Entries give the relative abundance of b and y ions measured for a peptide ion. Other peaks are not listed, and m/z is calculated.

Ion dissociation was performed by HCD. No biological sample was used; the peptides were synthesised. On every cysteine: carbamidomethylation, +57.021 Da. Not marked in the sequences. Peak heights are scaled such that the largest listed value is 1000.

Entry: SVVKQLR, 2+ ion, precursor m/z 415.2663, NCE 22
175.119;70 y1
187.108;560 b2
272.682;20 y4++
286.176;90 b3
288.203;80 y2
322.216;1000 y5++
371.750;100 y6++
416.262;380 y3
544.357;610 y4
643.425;950 y5
655.414;20 b6

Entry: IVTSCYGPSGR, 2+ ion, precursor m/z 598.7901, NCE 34
175.119;30 y1
213.160;250 b2
232.140;30 y2
314.207;30 b3
398.674;30 y7++
416.225;110 y4
442.190;10 y8++
473.247;330 y5
636.310;290 y6
796.341;210 y7
883.373;330 y8
984.420;1000 y9
1083.489;100 y10

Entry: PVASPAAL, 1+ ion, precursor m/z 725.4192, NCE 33
132.102;50 y1
197.128;440 b2
203.139;80 y2
268.166;470 b3
274.176;50 y3
355.198;560 b4
371.229;1000 y4
452.250;140 b5
458.261;200 y5
523.287;160 b6
594.325;180 b7

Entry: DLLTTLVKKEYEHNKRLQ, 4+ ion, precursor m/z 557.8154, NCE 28
147.076;60 y1
229.118;140 b2
260.160;10 y2
342.202;20 b3
398.233;10 y6++
544.298;10 b5
562.321;20 y13+++
596.004;100 y14+++
629.686;470 y15+++
658.399;10 y5
667.381;1000 y16+++
672.855;20 y10++
736.902;30 y11++
786.436;30 y12++
842.978;20 y13++
893.502;30 y14++

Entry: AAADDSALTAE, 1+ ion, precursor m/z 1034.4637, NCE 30
143.081;210 b2
214.119;270 b3
219.098;260 y2
320.145;140 y3
329.146;350 b4
444.173;410 b5
531.205;1000 b6
602.242;850 b7
715.326;320 b8
816.373;220 b9

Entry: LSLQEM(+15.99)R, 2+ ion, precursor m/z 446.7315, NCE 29
175.119;120 y1
201.123;600 b2
290.131;90 y4++
322.154;180 y2
346.673;280 y5++
390.189;40 y6++
442.266;10 b4
451.197;550 y3
579.255;990 y4
692.340;780 y5
779.372;1000 y6

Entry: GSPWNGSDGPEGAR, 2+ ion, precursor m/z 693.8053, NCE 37
175.119;130 y1
242.114;50 b3
246.156;20 y2
303.178;210 y3
529.273;90 y5
586.294;1000 y6
621.779;50 y12++
701.321;120 y7
788.353;120 y8
845.375;470 y9
959.418;680 y10
1145.497;280 y11
1242.550;30 y12

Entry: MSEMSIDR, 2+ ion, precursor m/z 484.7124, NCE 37
175.119;890 y1
219.080;220 b2
290.146;130 y2
348.122;180 b3
403.230;140 y3
490.262;570 y4
621.302;630 y5
750.345;540 y6
837.377;1000 y7

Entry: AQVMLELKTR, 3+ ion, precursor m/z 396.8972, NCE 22
200.103;220 b2
259.176;40 y4++
276.167;20 y2
299.171;20 b3
323.698;10 y5++
380.240;90 y6++
404.262;30 y3
445.760;270 y7++
495.294;1000 y8++
517.346;40 y4
559.324;50 y9++
646.388;60 y5
759.472;80 y6
890.513;20 y7

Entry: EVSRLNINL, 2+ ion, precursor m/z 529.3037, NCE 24
132.102;220 y1
229.118;410 b2
246.145;690 y2
350.193;40 b6++
359.229;80 y3
406.735;80 b7++
463.756;270 b8++
472.251;40 b4
473.272;50 y4
585.336;80 b5
586.356;30 y5
699.378;370 b6
742.457;30 y6
812.462;1000 b7
829.489;400 y7
926.505;340 b8

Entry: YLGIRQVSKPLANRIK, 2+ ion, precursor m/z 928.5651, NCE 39
147.113;111 y1
260.197;74 y2
277.155;556 b2
334.176;815 b3
416.298;111 y3
447.260;37 b4
530.341;148 y4
571.838;74 b10++
601.378;148 y5
603.361;519 b5
627.388;37 y11++
705.439;74 y12++
731.420;148 b6
761.981;37 y13++
798.970;519 b14++
811.515;1000 y7
830.488;222 b7
855.512;185 b15++
917.520;222 b8
939.610;185 y8
1026.642;629 y9
1045.615;741 b9
1125.710;444 y10
1142.668;74 b10
1253.769;407 y11
1255.752;37 b11
1326.789;74 b12
1440.832;148 b13

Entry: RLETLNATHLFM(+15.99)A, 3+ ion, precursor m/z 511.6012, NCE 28
237.090;151 y2
307.187;30 b5++
364.208;51 b6++
384.159;30 y3
399.235;91 b3
399.727;51 b7++
500.283;687 b4
518.780;535 b9++
575.322;1000 b10++
613.367;344 b5
648.857;990 b11++
722.374;485 b12++
727.410;172 b6
735.349;81 y6
798.447;40 b7
806.387;81 y7
899.495;71 b8
920.429;131 y8

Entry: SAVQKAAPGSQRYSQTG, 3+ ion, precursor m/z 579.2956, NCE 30
159.076;650 b2
177.087;850 y2
258.145;240 b3
293.171;20 b6++
305.146;40 y3
328.690;40 b7++
377.216;30 b8++
386.203;160 b4
405.727;20 b9++
449.243;30 b10++
514.298;50 b5
540.757;260 y10++
555.241;20 y5
585.336;240 b6
591.323;140 b12++
656.373;680 b7
672.855;170 b13++
675.842;80 y13++
711.342;70 y6
716.371;380 b14++
739.871;60 y14++
780.400;1000 b15++
789.405;230 y15++
810.447;40 b9
839.401;80 y7
926.433;40 y8
983.454;100 y9
1080.507;160 y10
1151.544;30 y11
1222.581;30 y12

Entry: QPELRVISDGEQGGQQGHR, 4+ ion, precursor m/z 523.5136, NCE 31
156.593;25 y2++
175.119;329 y1
185.103;51 y3++
226.119;25 b2
249.133;76 y4++
312.178;190 y2
313.162;13 y5++
341.673;127 y6++
369.199;772 y3
370.183;418 y7++
434.213;228 y8++
497.258;759 y4
498.734;25 y9++
527.245;443 y10++
541.936;101 y15+++
548.293;13 b10++
579.631;101 y16+++
584.758;253 y11++
612.815;215 b11++
622.645;101 y17+++
625.316;215 y5
628.274;734 y12++
654.996;25 y18+++
682.338;367 y6
684.816;127 y13++
733.865;25 b14++
734.350;63 y14++
739.359;1000 y7
867.418;215 y8